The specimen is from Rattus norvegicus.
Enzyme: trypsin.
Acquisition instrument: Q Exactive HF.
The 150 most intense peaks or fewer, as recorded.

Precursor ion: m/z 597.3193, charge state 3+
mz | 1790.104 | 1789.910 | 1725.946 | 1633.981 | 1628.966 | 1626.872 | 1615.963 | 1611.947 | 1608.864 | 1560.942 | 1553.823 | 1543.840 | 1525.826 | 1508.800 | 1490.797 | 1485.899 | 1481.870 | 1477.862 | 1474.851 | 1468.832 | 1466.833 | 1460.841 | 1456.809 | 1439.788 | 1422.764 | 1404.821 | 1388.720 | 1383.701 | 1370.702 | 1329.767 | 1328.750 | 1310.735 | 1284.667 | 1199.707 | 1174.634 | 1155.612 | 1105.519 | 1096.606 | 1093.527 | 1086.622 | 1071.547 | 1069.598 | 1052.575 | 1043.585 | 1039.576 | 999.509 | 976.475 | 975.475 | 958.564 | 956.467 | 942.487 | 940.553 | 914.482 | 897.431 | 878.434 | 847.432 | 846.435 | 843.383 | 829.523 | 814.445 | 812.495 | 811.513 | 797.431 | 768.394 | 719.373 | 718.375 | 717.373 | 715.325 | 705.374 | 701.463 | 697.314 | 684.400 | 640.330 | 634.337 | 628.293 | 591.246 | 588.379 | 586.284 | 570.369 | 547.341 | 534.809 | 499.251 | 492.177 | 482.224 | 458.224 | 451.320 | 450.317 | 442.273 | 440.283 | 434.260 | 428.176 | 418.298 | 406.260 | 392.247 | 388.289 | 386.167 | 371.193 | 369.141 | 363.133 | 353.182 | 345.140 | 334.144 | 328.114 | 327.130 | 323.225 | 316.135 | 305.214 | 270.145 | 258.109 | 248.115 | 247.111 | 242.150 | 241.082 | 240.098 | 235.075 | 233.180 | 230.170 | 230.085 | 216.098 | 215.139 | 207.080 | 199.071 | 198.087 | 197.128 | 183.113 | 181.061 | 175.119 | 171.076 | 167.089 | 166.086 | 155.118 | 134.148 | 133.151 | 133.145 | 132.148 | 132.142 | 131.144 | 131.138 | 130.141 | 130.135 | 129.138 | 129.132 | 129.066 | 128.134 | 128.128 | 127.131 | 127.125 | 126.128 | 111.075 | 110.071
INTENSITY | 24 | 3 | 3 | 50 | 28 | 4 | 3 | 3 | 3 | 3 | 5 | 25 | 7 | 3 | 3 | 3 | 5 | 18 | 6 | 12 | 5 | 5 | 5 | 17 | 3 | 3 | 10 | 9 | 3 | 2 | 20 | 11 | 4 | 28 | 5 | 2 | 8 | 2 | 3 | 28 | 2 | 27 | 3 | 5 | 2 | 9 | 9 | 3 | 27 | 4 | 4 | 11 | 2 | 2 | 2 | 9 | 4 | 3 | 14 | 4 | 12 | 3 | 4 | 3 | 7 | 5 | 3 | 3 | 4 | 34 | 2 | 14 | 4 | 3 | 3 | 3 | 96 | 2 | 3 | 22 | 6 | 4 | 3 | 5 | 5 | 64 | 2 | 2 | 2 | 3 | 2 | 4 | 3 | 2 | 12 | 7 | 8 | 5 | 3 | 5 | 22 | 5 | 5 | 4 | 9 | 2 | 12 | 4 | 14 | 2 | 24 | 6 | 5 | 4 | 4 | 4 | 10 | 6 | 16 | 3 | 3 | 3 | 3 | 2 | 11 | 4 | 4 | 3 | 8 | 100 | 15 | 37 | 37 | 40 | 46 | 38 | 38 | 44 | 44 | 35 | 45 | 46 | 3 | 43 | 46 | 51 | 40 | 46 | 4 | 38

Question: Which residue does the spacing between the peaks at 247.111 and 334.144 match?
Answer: The separation is 87.033, consistent with serine (S) at residue mass 87.032.

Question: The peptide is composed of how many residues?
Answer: Its length is 12 residues.

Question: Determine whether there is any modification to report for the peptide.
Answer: Yes, specifically oxidation on M2 and a TMTpro tag on K12.

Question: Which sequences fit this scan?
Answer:
1. VM(+15.99)SQEIQEQLHK(+304.21) [99%]

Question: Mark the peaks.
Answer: y1 451.320; y2 588.379; y3 701.463; y4 829.523; y5 958.564; y6 1086.622; y7 1199.707; y8 1328.750; y9 1456.809; y10 1543.840; b2 247.111; b3 334.144; b5 591.246; y2-H2O 570.369; y4-H2O 811.513; y4-NH3 812.495; y5-H2O 940.553; y6-NH3 1069.598; y6-H2O²⁺ 534.809; y8-H2O 1310.735; y9-NH3 1439.788; y10-H2O 1525.826; y11-CH4SO 1626.872; b2-CH4SO 183.113; b3-CH4SO 270.145; b3-H2O 316.135; b6-CH4SO 640.330; b7-CH4SO 768.394; b8-CH4SO 897.431; internal SQ-H2O 198.087; internal M(+15.99)S-CO 207.080; internal SQ 216.098; internal M(+15.99)S 235.075; internal QE-H2O 240.098; internal IQ 242.150; internal QE 258.109; internal SQE-H2O 327.130; internal SQE 345.140; internal QEI-H2O 353.182; internal M(+15.99)SQ 363.133; internal QEI 371.193; internal QEQ 386.167; internal SQEI 458.224; internal M(+15.99)SQE 492.177; internal QEIQ 499.251; Imm-H 110.071; cleaved tag 305.214; reporter 126.128; reporter 127.125; reporter 127.131; reporter 128.128; reporter 128.134; reporter 129.132; reporter 129.138; reporter 130.135; reporter 130.141; reporter 131.138; reporter 131.144; reporter 132.142; reporter 132.148; reporter 133.145; reporter 133.151; reporter 134.148; Imm-H 13C 111.075; b2 13C 248.115

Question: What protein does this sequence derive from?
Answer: Cytoplasmic dynein 1 heavy chain 1 (Dync1h1, P38650), residues 3253 to 3264 (shared; other genes: 1).

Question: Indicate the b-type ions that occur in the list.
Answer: b2, b3 and b5.

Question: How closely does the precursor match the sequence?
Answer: Computed m/z 597.3194, giving -0.2 ppm error.